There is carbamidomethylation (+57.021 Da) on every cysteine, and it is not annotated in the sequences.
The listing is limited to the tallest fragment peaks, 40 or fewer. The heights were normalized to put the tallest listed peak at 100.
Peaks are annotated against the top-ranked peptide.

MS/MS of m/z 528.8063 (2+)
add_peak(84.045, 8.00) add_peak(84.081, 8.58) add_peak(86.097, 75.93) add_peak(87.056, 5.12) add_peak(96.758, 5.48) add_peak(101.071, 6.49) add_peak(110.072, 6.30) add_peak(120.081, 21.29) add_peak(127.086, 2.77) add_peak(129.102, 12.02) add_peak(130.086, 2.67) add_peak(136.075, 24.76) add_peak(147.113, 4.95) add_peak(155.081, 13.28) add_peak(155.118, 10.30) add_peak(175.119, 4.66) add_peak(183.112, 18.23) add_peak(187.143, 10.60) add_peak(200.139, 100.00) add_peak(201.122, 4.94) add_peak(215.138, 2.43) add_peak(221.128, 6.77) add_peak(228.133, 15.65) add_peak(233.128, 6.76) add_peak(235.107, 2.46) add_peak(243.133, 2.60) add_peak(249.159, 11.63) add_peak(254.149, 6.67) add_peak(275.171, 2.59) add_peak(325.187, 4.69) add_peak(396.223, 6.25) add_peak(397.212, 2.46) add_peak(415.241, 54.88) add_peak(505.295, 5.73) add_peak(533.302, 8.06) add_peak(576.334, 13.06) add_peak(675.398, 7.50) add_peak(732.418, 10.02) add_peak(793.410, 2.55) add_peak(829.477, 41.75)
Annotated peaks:
- 84.081: imm K-NH3
- 86.097: imm L/I
- 87.056: a1+
- 127.086: internal-PG-CO
- 129.102: y1-H2O+
- 130.086: y1-NH3+
- 147.113: y1+
- 155.081: internal-PG
- 183.112: internal-LS-H2O
- 200.139: a2+
- 201.122: internal-LS
- 228.133: b2+
- 254.149: internal-PGV
- 325.187: b3+
- 396.223: internal-PGVAA
- 415.241: y9++
- 505.295: y5+
- 576.334: y6+
- 675.398: y7+
- 732.418: y8+
- 829.477: y9+
Suggested sequence: NLPGVAALSSK
Conf.: 0.99
PTMs: none; Formula: C46H81N13O15; Calculated monoisotopic mass: 1055.5975 Da; Precursor error: +0.5 ppm; Explained intensity: 74%; Observed mass: 1055.598 Da

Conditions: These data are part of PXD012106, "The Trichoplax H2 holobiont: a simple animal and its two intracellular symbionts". The material is from Trichoplax sp. H2. Sample details: material: whole animals. The sample was digested using trypsin. Note that the data were acquired on Q Exactive with HCD fragmentation.